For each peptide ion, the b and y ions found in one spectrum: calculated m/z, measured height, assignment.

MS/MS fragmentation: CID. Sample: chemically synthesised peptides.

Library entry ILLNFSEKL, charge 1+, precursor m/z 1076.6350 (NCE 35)
340.259,0.02 [b(3)] / 389.239,0.04 [y(3)] / 454.302,0.06 [b(4)] / 476.271,0.20 [y(4)] / 601.371,0.35 [b(5)] / 623.340,0.31 [y(5)] / 688.403,0.13 [b(6)] / 737.383,0.46 [y(6)] / 817.445,0.65 [b(7)] / 850.467,0.55 [y(7)] /
945.540,1.00 [b(8)] / 963.551,0.58 [y(8)]

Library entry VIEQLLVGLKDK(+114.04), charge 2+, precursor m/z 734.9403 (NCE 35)
213.160,0.01 [b(2)] / 261.156,0.09 [y(1)] / 342.202,0.03 [b(3)] / 376.183,0.12 [y(2)] / 470.261,0.03 [b(4)] / 504.278,0.41 [y(3)] / 547.353,0.02 [b(10)(2+)] / 564.343,0.03 [y(9)(2+)] / 583.345,0.16 [b(5)] / 617.362,0.21 [y(4)] /
628.864,0.12 [y(10)(2+)] / 674.383,1.00 [y(5)] / 685.406,0.08 [y(11)(2+)] / 696.429,0.25 [b(6)] / 773.452,0.47 [y(6)] / 795.497,0.26 [b(7)] / 852.519,0.15 [b(8)] / 886.536,0.28 [y(7)] / 965.603,0.20 [b(9)] / 999.620,0.07 [y(8)] /
1093.698,0.02 [b(10)] / 1127.678,0.04 [y(9)] / 1208.725,0.12 [b(11)] / 1256.721,0.05 [y(10)]

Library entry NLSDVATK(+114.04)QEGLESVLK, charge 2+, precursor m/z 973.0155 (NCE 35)
315.166,0.02 [b(3)] / 359.265,0.06 [y(3)] / 430.193,0.08 [b(4)] / 437.748,0.03 [y(8)(2+)] / 446.297,0.33 [y(4)] / 472.246,0.06 [b(8)(2+)] / 501.777,0.08 [y(9)(2+)] / 529.262,0.19 [b(5)] / 536.275,0.03 [b(9)(2+)] / 575.340,0.24 [y(5)] /
600.299,0.15 [b(6)] / 622.846,0.04 [y(10)(2+)] / 629.307,0.05 [b(11)(2+)] / 673.370,0.10 [y(11)(2+)] / 685.849,0.06 [b(12)(2+)] / 688.424,0.18 [y(6)] / 701.346,0.18 [b(7)] / 708.888,0.21 [y(12)(2+)] / 745.445,0.64 [y(7)] / 750.370,0.04 [b(13)(2+)] /
758.422,0.22 [y(13)(2+)] / 793.886,0.09 [b(14)(2+)] / 815.936,0.78 [y(14)(2+)] / 843.421,0.10 [b(15)(2+)] / 859.452,0.67 [y(15)(2+)] / 874.488,0.53 [y(8)] / 899.963,0.11 [b(16)(2+)] / 915.994,1.00 [y(16)(2+)] / 943.484,0.40 [b(8)] / 1002.547,0.69 [y(9)] /
1071.543,0.18 [b(9)] / 1200.585,0.20 [b(10)] / 1244.684,0.54 [y(10)] / 1257.607,0.09 [b(11)] / 1345.732,0.65 [y(11)] / 1370.691,0.15 [b(12)] / 1416.769,0.89 [y(12)] / 1499.734,0.21 [b(13)] / 1515.838,0.17 [y(13)] / 1586.766,0.02 [b(14)] /
1630.865,0.06 [y(14)] / 1685.834,0.10 [b(15)] / 1717.897,0.10 [y(15)] / 1798.918,0.07 [b(16)]

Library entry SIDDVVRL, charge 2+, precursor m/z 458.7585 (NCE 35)
132.102,0.01 [y(1)] / 201.123,0.27 [b(2)] / 288.203,0.13 [y(2)] / 316.150,0.07 [b(3)] / 358.701,0.03 [y(6)(2+)] / 387.271,0.23 [y(3)] / 393.211,0.69 [b(7)(2+)] / 415.243,0.06 [y(7)(2+)] / 431.177,0.09 [b(4)] / 486.340,0.05 [y(4)] /
530.246,0.11 [b(5)] / 601.367,0.10 [y(5)] / 629.314,0.06 [b(6)] / 716.394,1.00 [y(6)] / 785.415,0.15 [b(7)]

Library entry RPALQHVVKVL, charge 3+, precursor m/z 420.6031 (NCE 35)
132.102,0.10 [y(1)] / 219.645,0.01 [b(4)(2+)] / 231.170,0.08 [y(2)] / 254.161,0.03 [b(2)] / 279.205,0.02 [y(5)(2+)] / 283.674,0.05 [b(5)(2+)] / 325.198,0.08 [b(3)] / 347.734,0.38 [y(6)(2+)] / 352.204,1.00 [b(6)(2+)] / 359.265,0.07 [y(3)] /
401.738,0.63 [b(7)(2+)] / 411.763,0.17 [y(7)(2+)] / 438.282,0.15 [b(4)] / 451.272,0.30 [b(8)(2+)] / 458.334,0.41 [y(4)] / 468.305,0.01 [y(8)(2+)] / 503.824,0.02 [y(9)(2+)] / 515.319,0.38 [b(9)(2+)] / 552.350,0.12 [y(10)(2+)] / 557.402,0.29 [y(5)] /
564.854,0.80 [b(10)(2+)] / 566.341,0.75 [b(5)] / 694.461,0.13 [y(6)] / 703.400,0.12 [b(6)] / 802.468,0.05 [b(7)] / 901.537,0.06 [b(8)]

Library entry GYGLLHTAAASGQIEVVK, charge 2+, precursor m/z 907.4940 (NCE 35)
278.114,0.03 [b(3)] / 345.250,0.05 [y(3)] / 391.198,0.04 [b(4)] / 474.292,0.10 [y(4)] / 504.282,0.05 [b(5)] / 587.376,0.08 [y(5)] / 614.309,0.05 [b(13)(2+)] / 641.341,0.49 [b(6)] / 655.857,0.36 [y(13)(2+)] / 670.852,0.04 [b(14)(2+)] /
712.399,0.13 [y(14)(2+)] / 715.435,0.05 [y(6)] / 735.373,0.18 [b(15)(2+)] / 742.388,0.31 [b(7)] / 768.941,0.06 [y(15)(2+)] / 772.456,0.28 [y(7)] / 784.907,0.24 [b(16)(2+)] / 797.452,0.22 [y(16)(2+)] / 813.425,0.28 [b(8)] / 834.441,0.12 [b(17)(2+)] /
859.488,0.47 [y(8)] / 878.983,0.03 [y(17)(2+)] / 884.462,0.35 [b(9)] / 930.525,0.49 [y(9)] / 955.500,0.42 [b(10)] / 1001.563,0.65 [y(10)] / 1042.532,0.23 [b(11)] / 1072.600,0.79 [y(11)] / 1099.553,0.04 [b(12)] / 1173.647,1.00 [y(12)] /
1227.612,0.13 [b(13)] / 1310.706,0.64 [y(13)] / 1340.696,0.18 [b(14)] / 1423.790,0.14 [y(14)] / 1469.738,0.17 [b(15)] / 1568.807,0.22 [b(16)] / 1667.875,0.06 [b(17)]

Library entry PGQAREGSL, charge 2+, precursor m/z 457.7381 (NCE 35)
132.102,0.02 [y(1)] / 155.081,0.21 [b(2)] / 219.134,0.12 [y(2)] / 255.643,0.12 [b(5)(2+)] / 276.155,0.04 [y(3)] / 283.140,0.52 [b(3)] / 320.164,0.18 [b(6)(2+)] / 348.675,0.08 [b(7)(2+)] / 354.177,0.14 [b(4)] / 380.701,0.10 [y(7)(2+)] /
392.191,0.58 [b(8)(2+)] / 405.198,0.07 [y(4)] / 409.212,0.04 [y(8)(2+)] / 510.278,0.26 [b(5)] / 561.299,0.36 [y(5)] / 632.336,0.98 [y(6)] / 639.321,0.17 [b(6)] / 696.342,0.18 [b(7)] / 760.395,0.70 [y(7)] / 783.374,0.21 [b(8)] /
817.416,1.00 [y(8)]

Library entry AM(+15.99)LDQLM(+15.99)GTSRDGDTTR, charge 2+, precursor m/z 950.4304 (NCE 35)
377.214,0.43 [y(3)] / 549.263,0.86 [y(5)] / 727.339,1.00 [y(13)(2+)] / 1351.598,0.57 [b(12)] / 1523.646,0.29 [b(14)]

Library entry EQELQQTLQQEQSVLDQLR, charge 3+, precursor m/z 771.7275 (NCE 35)
288.203,0.02 [y(2)] / 416.262,0.02 [y(3)] / 531.289,0.08 [y(4)] / 608.320,0.02 [y(10)(2+)] / 628.294,0.01 [b(5)] / 644.373,0.10 [y(5)] / 672.349,0.02 [y(11)(2+)] / 743.441,0.06 [y(6)] / 756.352,0.05 [b(6)] / 830.473,0.06 [y(7)] /
843.444,0.02 [y(14)(2+)] / 857.400,0.08 [b(7)] / 907.474,0.02 [y(15)(2+)] / 958.532,0.03 [y(8)] / 964.016,0.01 [y(16)(2+)] / 970.484,1.00 [b(8)] / 1028.537,0.24 [y(17)(2+)] / 1087.574,0.02 [y(9)] / 1098.543,0.02 [b(9)]

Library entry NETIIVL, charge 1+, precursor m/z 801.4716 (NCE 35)
244.093,0.03 [b(2)] / 344.254,0.01 [y(3)] / 345.140,0.05 [b(3)] / 457.338,0.05 [y(4)] / 458.225,0.23 [b(4)] / 558.386,0.03 [y(5)] / 571.309,0.72 [b(5)] / 670.377,1.00 [b(6)]

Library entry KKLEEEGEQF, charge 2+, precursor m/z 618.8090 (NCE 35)
257.197,0.06 [b(2)] / 294.145,0.09 [y(2)] / 314.687,0.11 [b(5)(2+)] / 370.281,0.08 [b(3)] / 407.719,0.04 [b(7)(2+)] / 472.240,0.11 [b(8)(2+)] / 480.209,0.17 [y(4)] / 499.324,0.14 [b(4)] / 536.269,1.00 [b(9)(2+)] / 554.761,0.02 [y(9)(2+)] /
609.251,0.33 [y(5)] / 628.366,0.10 [b(5)] / 738.294,0.05 [y(6)] / 757.409,0.23 [b(6)] / 814.430,0.06 [b(7)] / 867.337,0.04 [y(7)] / 943.473,0.36 [b(8)] / 980.421,0.06 [y(8)] / 1071.532,0.06 [b(9)] / 1108.516,0.06 [y(9)]

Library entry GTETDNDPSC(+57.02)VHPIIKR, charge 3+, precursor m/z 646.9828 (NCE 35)
313.721,0.03 [y(5)(2+)] / 382.250,0.03 [y(6)(2+)] / 389.167,0.03 [b(4)] / 416.298,0.03 [y(3)] / 431.785,0.03 [y(7)(2+)] / 504.194,0.06 [b(5)] / 511.800,0.04 [y(8)(2+)] / 529.382,0.01 [y(4)] / 555.316,0.09 [y(9)(2+)] / 603.842,1.00 [y(10)(2+)] /
618.237,0.04 [b(6)] / 626.435,0.35 [y(5)] / 661.356,0.14 [y(11)(2+)] / 718.377,0.30 [y(12)(2+)] / 733.263,0.09 [b(7)] / 763.494,0.01 [y(6)] / 775.891,0.36 [y(13)(2+)] / 818.867,0.02 [b(15)(2+)] / 826.415,0.60 [y(14)(2+)] / 830.316,0.02 [b(8)] /
862.562,0.02 [y(7)] / 882.915,0.05 [b(16)(2+)] / 890.936,0.21 [y(15)(2+)] / 917.348,0.01 [b(9)]

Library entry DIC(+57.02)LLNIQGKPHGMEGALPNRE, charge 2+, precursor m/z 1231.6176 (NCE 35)
389.149,0.09 [b(3)] / 418.204,0.01 [y(3)] / 502.233,0.15 [b(4)] / 515.257,0.35 [y(4)] / 615.317,0.15 [b(5)] / 628.341,0.14 [y(5)] / 654.312,0.02 [y(12)(2+)] / 695.369,0.03 [b(12)(2+)] / 699.378,0.06 [y(6)] / 718.359,0.02 [y(13)(2+)] /
729.360,0.14 [b(6)] / 746.870,0.02 [y(14)(2+)] / 756.400,0.48 [y(7)] / 842.444,0.39 [b(7)] / 867.441,0.11 [y(16)(2+)] / 882.432,0.02 [b(16)(2+)] / 885.442,0.16 [y(8)] / 924.463,0.19 [y(17)(2+)] / 970.503,0.05 [b(8)] / 974.493,0.02 [b(18)(2+)] /
981.005,0.15 [y(18)(2+)] / 1016.483,0.09 [y(9)] / 1023.019,0.01 [b(19)(2+)] / 1027.524,0.07 [b(9)] / 1037.547,0.14 [y(19)(2+)] / 1073.504,0.59 [y(10)] / 1080.040,0.02 [b(20)(2+)] / 1117.562,0.28 [y(20)(2+)] / 1155.619,0.04 [b(10)] / 1158.091,0.31 [b(21)(2+)] /
1174.104,1.00 [y(21)(2+)] / 1210.563,0.15 [y(11)]